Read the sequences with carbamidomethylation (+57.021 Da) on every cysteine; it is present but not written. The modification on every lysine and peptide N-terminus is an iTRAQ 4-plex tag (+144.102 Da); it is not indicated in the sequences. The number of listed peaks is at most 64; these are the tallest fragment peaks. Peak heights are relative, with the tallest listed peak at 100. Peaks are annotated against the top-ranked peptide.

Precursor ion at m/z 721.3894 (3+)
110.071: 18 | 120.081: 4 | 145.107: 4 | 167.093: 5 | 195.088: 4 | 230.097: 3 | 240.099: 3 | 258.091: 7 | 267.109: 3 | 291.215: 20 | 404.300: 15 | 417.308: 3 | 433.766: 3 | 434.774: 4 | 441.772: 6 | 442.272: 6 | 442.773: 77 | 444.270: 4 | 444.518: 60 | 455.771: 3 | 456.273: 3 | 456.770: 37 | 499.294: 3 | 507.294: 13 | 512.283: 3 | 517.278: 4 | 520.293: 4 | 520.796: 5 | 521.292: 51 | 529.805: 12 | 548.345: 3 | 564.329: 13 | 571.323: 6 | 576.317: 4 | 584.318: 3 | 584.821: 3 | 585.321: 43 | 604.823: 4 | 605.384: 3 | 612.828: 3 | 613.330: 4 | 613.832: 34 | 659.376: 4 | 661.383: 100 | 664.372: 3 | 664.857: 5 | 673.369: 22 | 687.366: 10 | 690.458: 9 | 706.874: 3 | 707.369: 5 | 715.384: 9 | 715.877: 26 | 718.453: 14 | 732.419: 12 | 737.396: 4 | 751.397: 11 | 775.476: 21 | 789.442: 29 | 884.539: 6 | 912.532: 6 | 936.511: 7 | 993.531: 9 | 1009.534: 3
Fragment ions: 291.215: y1 +K, 404.300: y2 +L, 564.329: y3 +C, 661.383: y4 +P, 732.419: y5 +A, 789.442: y6 +G, 936.511: y7 +F, 993.531: y8 +G, 417.308: b1 +K, 548.345: b2 +M, 718.453: b4 +GL, 775.476: b5 +G, 912.532: b6 +H, 456.770: b6++, 521.292: b7++ +E, 585.321: b8++ +Q, 613.832: b9++ +G, 687.366: b10++ +F, 715.877: b11++ +G, 751.397: b12++ +A, 512.283: b7-H2O++, 576.317: b8-H2O++, 604.823: b9-H2O++, 706.874: b11-H2O++, 707.369: b11-NH3++, 690.458: a4, 884.539: a6, 715.384: precursor-H2O+++, 167.093: internal GH-CO, 195.088: internal GH, 230.097: internal PC-CO, 258.091: internal PC, 267.109: internal HE, 110.071: H immonium, 120.081: F immonium, 145.107: whole tag
First choice: KMGLGHEQGFGAPCLK
Est. probability: 99%
Not ruled out: none in contention
Mods: only the fixed ones
Formula: C87[13C]9H156N25[15N]3O24S2
Explained intensity: 67%
Backbone bonds with an ion: 14 of 15
From protein: Testin (TES, Q9UGI8)
Protein positions: 9-24
Measured neutral mass: 2161.146 Da

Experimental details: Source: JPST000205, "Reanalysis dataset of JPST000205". The origin of the sample is Homo sapiens. Sample conditions: strain: HCT116; material: cells; health: colorectal cancer; itraq mix: metastatic clone (116, 117) vs non-metastatic parent clone (114, 115). The proteins were cleaved with trypsin. The spectra were recorded on LTQ Orbitrap Velos.